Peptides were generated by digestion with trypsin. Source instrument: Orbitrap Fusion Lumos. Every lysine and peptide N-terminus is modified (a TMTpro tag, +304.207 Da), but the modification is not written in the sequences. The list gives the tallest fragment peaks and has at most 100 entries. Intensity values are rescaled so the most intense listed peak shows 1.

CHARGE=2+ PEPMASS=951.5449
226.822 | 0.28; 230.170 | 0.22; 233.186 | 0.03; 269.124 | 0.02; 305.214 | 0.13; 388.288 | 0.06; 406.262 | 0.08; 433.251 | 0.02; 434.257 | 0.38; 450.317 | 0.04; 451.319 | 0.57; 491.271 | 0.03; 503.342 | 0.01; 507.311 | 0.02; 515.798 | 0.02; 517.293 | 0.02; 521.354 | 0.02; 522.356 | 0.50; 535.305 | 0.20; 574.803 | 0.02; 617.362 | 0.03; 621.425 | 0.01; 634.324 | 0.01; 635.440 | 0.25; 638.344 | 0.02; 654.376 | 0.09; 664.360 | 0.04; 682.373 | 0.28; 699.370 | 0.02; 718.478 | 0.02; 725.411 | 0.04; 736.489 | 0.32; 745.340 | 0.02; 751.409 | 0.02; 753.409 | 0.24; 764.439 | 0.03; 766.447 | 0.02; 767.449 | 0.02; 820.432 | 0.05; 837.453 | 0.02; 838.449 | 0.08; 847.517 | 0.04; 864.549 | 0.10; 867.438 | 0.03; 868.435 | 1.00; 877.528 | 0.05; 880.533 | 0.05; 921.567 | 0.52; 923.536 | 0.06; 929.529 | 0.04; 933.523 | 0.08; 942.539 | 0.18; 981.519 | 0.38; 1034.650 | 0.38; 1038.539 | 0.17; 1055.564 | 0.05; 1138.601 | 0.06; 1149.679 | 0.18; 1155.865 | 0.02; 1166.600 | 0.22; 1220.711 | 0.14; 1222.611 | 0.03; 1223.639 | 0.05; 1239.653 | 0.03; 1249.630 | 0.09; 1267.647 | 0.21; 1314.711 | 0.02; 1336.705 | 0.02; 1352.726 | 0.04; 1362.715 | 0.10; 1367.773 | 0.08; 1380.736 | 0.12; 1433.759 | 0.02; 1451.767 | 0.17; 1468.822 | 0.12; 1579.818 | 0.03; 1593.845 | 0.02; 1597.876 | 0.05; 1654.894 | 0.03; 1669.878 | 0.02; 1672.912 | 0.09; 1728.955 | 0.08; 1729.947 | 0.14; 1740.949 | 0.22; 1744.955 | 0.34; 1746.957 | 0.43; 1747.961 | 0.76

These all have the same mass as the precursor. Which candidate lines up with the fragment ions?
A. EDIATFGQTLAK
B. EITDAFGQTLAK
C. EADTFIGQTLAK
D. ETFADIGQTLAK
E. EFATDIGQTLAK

The answer is D.

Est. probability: 99%
Marked peaks: 451.32 y_1; 522.36 y_2; 635.44 y_3; 736.49 y_4; 864.55 y_5; 921.57 y_6; 1034.65 y_7; 1149.68 y_8; 1220.71 y_9; 1367.77 y_10; 1468.82 y_11; 434.26 b_1; 535.31 b_2; 682.37 b_3; 753.41 b_4; 868.44 b_5; 981.52 b_6; 1038.54 b_7; 1166.60 b_8; 1267.65 b_9; 1380.74 b_10; 1451.77 b_11; 718.48 y_4-H2O; 847.52 y_5-NH3; 517.29 b_2-H2O; 664.36 b_3-H2O; 1249.63 b_9-H2O; 1362.72 b_10-H2O; 1433.76 b_11-H2O; 406.26 a_1; 507.31 a_2; 654.38 a_3; 725.41 a_4; 1138.60 a_8; 1239.65 a_9; 942.54 precursor-H2O 2+; 305.21 whole tag